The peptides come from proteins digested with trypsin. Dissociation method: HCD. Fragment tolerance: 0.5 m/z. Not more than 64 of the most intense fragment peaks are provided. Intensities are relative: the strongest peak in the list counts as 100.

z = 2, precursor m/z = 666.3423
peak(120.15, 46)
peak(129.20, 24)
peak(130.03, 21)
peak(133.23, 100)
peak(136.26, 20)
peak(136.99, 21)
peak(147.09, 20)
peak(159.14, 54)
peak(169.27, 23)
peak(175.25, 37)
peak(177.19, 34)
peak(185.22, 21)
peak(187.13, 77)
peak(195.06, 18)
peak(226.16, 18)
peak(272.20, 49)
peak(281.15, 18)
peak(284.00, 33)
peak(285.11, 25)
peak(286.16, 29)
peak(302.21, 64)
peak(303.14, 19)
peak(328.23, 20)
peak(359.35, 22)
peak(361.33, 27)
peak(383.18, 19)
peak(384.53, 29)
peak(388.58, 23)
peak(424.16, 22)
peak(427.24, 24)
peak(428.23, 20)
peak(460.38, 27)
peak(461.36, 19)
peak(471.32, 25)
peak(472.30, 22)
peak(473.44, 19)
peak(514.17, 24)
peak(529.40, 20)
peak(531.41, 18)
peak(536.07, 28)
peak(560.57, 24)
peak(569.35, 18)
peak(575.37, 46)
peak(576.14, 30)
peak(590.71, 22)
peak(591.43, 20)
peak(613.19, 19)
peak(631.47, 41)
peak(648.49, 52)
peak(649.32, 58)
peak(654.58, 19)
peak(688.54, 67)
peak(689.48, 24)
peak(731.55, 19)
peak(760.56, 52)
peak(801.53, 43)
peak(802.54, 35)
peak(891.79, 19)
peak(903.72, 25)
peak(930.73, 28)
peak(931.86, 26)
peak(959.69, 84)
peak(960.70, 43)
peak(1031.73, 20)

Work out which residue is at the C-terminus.
Arginine (R)

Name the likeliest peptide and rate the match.
#1 DADAGTLIDAITR (0.99)

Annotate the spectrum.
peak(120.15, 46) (n/a)
peak(129.20, 24) (n/a)
peak(130.03, 21) (n/a)
peak(133.23, 100) (n/a)
peak(136.26, 20) (n/a)
peak(136.99, 21) (n/a)
peak(147.09, 20) (n/a)
peak(159.14, 54) (a2)
peak(169.27, 23) (n/a)
peak(175.25, 37) (y1)
peak(177.19, 34) (n/a)
peak(185.22, 21) (n/a)
peak(187.13, 77) (b2)
peak(195.06, 18) (n/a)
peak(226.16, 18) (n/a)
peak(272.20, 49) (n/a)
peak(281.15, 18) (n/a)
peak(284.00, 33) (n/a)
peak(285.11, 25) (n/a)
peak(286.16, 29) (n/a)
peak(302.21, 64) (b3)
peak(303.14, 19) (n/a)
peak(328.23, 20) (n/a)
peak(359.35, 22) (n/a)
peak(361.33, 27) (n/a)
peak(383.18, 19) (n/a)
peak(384.53, 29) (n/a)
peak(388.58, 23) (n/a)
peak(424.16, 22) (n/a)
peak(427.24, 24) (n/a)
peak(428.23, 20) (n/a)
peak(460.38, 27) (y4)
peak(461.36, 19) (n/a)
peak(471.32, 25) (n/a)
peak(472.30, 22) (n/a)
peak(473.44, 19) (n/a)
peak(514.17, 24) (n/a)
peak(529.40, 20) (n/a)
peak(531.41, 18) (b6)
peak(536.07, 28) (n/a)
peak(560.57, 24) (n/a)
peak(569.35, 18) (n/a)
peak(575.37, 46) (y5)
peak(576.14, 30) (n/a)
peak(590.71, 22) (n/a)
peak(591.43, 20) (n/a)
peak(613.19, 19) (n/a)
peak(631.47, 41) (n/a)
peak(648.49, 52) (n/a)
peak(649.32, 58) (n/a)
peak(654.58, 19) (n/a)
peak(688.54, 67) (y6)
peak(689.48, 24) (y6+i)
peak(731.55, 19) (n/a)
peak(760.56, 52) (n/a)
peak(801.53, 43) (y7)
peak(802.54, 35) (n/a)
peak(891.79, 19) (n/a)
peak(903.72, 25) (n/a)
peak(930.73, 28) (n/a)
peak(931.86, 26) (n/a)
peak(959.69, 84) (y9)
peak(960.70, 43) (y9+i)
peak(1031.73, 20) (n/a)

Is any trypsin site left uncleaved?
Zero.